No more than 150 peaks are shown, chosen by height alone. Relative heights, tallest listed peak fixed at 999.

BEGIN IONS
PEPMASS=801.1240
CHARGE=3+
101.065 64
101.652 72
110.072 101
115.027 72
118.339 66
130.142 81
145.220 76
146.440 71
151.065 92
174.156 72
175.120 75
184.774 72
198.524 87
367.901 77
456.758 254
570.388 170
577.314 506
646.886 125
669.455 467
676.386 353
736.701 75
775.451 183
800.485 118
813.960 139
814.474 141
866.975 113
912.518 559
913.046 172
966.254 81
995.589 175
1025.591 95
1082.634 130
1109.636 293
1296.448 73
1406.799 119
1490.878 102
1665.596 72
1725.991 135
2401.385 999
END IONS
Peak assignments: precursor at 2401.39 | y8 at 912.52 | y5 at 577.31 | b4 at 669.46 | y6 at 676.39 | b9 at 1109.64 | y8^2 at 456.76 | y7 at 775.45 | b7 at 995.59 | b16^2 at 913.05 | b3 at 570.39 | b14^2 at 813.96 | b15 at 1725.99 | y10 at 1082.63 | y12^2 at 646.89 | y14 at 1406.80 | y17^2 at 866.98 | immonium H at 110.07 | y9 at 1025.59 | tag reporter at 130.14 | y1 at 175.12
Candidate peptides:
* [TMT6plex]-LVQVPNDGGPLGIHVVPFSAR (firm, 99%)
Calculated mass: 2400.3481 Da; Share of listed intensity explained: 78%; Cleavages seen: 11 of 20; Residues the ladder does not order: L1-Q3, P5-D7, P10-L11, P17-A20

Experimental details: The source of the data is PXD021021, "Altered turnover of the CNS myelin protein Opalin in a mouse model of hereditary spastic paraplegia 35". Species: Mus musculus. The enzyme used for digestion was trypsin. Instrument | LTQ Orbitrap Velos. Processing: isotope clusters collapsed and converted to charge 1; other peaks left as measured.